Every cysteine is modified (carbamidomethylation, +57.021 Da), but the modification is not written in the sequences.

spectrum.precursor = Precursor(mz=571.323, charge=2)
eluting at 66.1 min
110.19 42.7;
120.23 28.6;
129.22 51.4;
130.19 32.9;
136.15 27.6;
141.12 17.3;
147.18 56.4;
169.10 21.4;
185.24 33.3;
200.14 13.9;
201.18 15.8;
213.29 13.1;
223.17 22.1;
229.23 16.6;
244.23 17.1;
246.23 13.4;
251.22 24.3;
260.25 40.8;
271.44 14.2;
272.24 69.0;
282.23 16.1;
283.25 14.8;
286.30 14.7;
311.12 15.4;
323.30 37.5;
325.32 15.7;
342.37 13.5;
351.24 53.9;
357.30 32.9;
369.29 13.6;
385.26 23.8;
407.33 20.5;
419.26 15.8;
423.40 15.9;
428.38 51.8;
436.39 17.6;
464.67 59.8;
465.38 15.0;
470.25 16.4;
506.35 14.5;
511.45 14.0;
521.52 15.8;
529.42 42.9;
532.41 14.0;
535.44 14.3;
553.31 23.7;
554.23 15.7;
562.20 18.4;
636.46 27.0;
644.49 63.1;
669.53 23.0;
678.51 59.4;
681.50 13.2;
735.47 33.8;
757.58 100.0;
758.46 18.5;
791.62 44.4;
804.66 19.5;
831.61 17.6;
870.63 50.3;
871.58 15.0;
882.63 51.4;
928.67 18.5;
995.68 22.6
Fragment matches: y1 +K 147.18, y2 +L 260.25, y3 +F 407.33, y4 +V 506.35, y6 +GD 678.51, y7 +I 791.62, y8 +H 928.67, b4 351.24, b6 +IG 521.52, b7 +D 636.46, b8 +V 735.47, b9 +F 882.63, b10 +L 995.68, y1-H2O 129.22, a4 323.30, imm. H 110.19, imm. F 120.23
Candidate: GGVHIGDVFLK
P(correct): 99%
PTMs: none
Explained intensity: 35%
Bond coverage: 8 of 10
Source protein: Carboxyl-terminal protease, putative (DR_1551, Q9RU43)
Residues: 137-147
Neutral mass: 1140.631 Da
Order taken from the database: G1-V3

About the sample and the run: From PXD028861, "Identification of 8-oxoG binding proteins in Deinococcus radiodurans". This sample is of Deinococcus radiodurans R1 = ATCC 13939 = DSM 20539 origin. The sample: strain: R1 (ATCC 13939); material: whole-cell lysate; genotype: wild type; treatment: 8-oxoG-modified RNA bait; medium: TGY; time: harvested at OD600 0.8; extract: RNA affinity pull-down eluate. Enzyme: trypsin. Fragmentation by HCD. Fragment tolerance: 0.5 m/z.